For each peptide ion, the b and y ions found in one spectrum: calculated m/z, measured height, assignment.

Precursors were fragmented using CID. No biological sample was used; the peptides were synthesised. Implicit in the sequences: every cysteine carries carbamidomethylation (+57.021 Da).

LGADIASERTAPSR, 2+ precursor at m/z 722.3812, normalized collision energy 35
357.18 40 b4
359.20 40 y3
430.24 50 y4
452.24 20 y8++
470.26 20 b5
487.75 30 y9++
531.29 100 y5
541.30 20 b6
544.30 999 y10++
601.81 60 y11++
628.33 20 b7
637.33 20 y12++
665.84 30 y13++
687.39 80 y6
913.47 50 b9
974.50 10 y9
1014.52 20 b10
1085.56 70 b11
1269.64 40 b13

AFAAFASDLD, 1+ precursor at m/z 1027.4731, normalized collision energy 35
361.19 20 b4
508.26 70 b5
520.22 20 y5
579.29 150 b6
666.32 80 b7
667.29 80 y6
738.33 40 y7
781.35 340 b8
809.37 30 y8
894.44 999 b9

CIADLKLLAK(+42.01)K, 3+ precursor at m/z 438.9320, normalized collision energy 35
274.12 110 b2
307.72 50 y5++
317.22 20 y2
345.16 30 b3
351.19 20 b6++
371.76 40 y6++
388.26 100 y3
407.73 20 b7++
428.30 999 y7++
460.19 390 b4
485.82 40 y8++
501.34 100 y4
521.34 709 y9++
573.27 50 b5
577.88 70 y10++
614.42 130 y5
701.37 20 b6

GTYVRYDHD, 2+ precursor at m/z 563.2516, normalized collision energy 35
271.10 110 y2
322.14 10 b3
386.13 30 y3
402.69 30 y6++
421.21 20 b4
484.22 320 y7++
496.73 999 b8++
534.74 30 y8++
549.19 90 y4
577.31 60 b5
705.30 100 y5
740.37 40 b6
804.36 110 y6
855.40 320 b7
967.43 50 y7